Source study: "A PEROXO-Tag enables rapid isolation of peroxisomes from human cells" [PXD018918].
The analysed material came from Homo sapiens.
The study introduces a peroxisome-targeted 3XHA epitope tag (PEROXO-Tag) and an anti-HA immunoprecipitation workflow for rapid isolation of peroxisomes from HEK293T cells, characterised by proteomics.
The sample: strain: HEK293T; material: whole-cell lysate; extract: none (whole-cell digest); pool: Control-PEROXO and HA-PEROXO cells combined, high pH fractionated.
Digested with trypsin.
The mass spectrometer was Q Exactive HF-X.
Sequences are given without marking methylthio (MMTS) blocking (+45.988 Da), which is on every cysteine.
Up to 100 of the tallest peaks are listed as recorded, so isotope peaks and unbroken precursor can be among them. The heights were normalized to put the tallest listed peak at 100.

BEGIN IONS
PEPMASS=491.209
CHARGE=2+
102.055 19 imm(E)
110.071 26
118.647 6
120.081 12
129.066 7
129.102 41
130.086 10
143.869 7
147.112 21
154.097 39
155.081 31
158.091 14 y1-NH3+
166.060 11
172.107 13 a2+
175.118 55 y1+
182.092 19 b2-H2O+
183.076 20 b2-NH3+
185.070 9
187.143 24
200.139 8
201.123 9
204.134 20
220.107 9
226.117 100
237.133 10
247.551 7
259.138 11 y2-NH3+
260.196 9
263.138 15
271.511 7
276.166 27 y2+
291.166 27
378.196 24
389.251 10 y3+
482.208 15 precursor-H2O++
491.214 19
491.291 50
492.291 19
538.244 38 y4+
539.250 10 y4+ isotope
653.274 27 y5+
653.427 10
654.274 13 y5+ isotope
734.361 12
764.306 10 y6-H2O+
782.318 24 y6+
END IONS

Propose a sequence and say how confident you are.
{"QAEDCITR": 0.99}

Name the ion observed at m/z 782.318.
The peak at m/z 782.318 is the ion y6+, which here means the last 6 residues (EDCITR), charge 1+.

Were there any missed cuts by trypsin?
No, none.